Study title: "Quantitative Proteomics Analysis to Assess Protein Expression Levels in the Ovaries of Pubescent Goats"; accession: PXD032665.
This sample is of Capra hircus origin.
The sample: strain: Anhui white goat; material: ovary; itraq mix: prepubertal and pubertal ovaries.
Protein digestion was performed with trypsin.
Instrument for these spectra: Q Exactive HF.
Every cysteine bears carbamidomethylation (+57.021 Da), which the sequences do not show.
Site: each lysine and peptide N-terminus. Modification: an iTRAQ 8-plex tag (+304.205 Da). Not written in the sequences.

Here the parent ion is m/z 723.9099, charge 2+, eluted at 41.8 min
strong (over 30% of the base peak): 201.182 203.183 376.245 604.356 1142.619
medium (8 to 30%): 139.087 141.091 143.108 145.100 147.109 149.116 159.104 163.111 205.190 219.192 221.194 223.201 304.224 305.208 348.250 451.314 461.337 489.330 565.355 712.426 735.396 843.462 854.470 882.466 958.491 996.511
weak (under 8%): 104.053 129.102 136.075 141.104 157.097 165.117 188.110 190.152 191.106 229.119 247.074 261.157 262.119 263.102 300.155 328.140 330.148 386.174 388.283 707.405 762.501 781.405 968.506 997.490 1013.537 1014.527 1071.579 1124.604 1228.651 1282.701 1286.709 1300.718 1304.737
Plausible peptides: {"AIDMFNK": "99%"}
Formula: C51[13C]14H107N15[15N]2O17S
Error: -7.6 ppm
Bond coverage: 6 of 6
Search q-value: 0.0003
Observed mass: 1445.805 Da
Order taken from the database: none
Explained peaks: 104.05 [imm. M], 305.21 [intact tag], 348.25 [a1], 376.25 [b1], 451.31 [y1], 461.34 [a2], 489.33 [b2], 565.36 [y2], 604.36 [b3], 707.41 [a4], 712.43 [y3], 735.40 [b4], 843.46 [y4], 854.47 [a5], 882.47 [b5], 958.49 [y5], 968.51 [a6], 996.51 [b6], 1071.58 [y6]